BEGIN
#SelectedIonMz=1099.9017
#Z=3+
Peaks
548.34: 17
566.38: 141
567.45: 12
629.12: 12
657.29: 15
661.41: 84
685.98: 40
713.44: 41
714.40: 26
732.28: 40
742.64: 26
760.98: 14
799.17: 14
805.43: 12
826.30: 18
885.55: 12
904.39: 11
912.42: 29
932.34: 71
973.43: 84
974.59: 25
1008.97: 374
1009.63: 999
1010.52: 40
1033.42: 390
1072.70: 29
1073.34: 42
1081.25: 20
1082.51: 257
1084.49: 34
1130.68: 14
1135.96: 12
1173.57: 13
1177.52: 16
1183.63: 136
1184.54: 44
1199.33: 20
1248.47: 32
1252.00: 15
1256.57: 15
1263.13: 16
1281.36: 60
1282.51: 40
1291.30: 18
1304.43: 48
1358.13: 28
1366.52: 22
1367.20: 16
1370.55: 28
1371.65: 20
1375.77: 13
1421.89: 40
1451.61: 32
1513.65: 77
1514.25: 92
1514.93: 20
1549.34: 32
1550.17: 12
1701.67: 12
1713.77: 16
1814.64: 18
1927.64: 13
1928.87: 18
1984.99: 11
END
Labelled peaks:
mz,ion
566.38,y5
713.44,y6 +F
973.43,y8 +FI
1072.70,y9 +V
1370.55,y13
685.98,y13²⁺
742.64,y14²⁺ +L
912.42,y17²⁺ +PEL
1008.97,y19²⁺ +PP
1084.49,y20²⁺ +C(triox)
1183.63,y22²⁺ +PT
1421.89,y26²⁺
1514.25,y28²⁺ +PS
1549.34,y29²⁺ +A
1033.42,y29³⁺
932.34,b9
1281.36,b12 +PTC(triox)
1701.67,b16
1366.52,b26²⁺
567.45,y5+i
974.59,y8+i
1282.51,b12+i
1371.65,y13+i
Peptide call: TVAPSTC(cam)SKPTC(triox)PPPELLGGPSVFIFPPKPK (confidence 90%)
Mods: carbamidomethylation on C7 and trioxidation on C12
Error: +0.2 ppm
Measured neutral mass: 3296.683 Da

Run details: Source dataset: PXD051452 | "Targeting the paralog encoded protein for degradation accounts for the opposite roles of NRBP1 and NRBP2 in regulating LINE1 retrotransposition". Species of origin: Homo sapiens. The study asks how the paralogous pseudokinases NRBP1 and NRBP2 regulate LINE1 retrotransposition. Endogenous NRBP1/2 was immunoprecipitated from MCF-7 cells with an antibody recognising both proteins and compared with a normal rabbit IgG control, in three replicates, to define the interactome. Experimental condition: strain: MCF-7; material: cells; extract: immunoprecipitate, in-gel trypsin digest. Digest: trypsin. Fragment masses are of low resolution, good to about 0.5 m/z.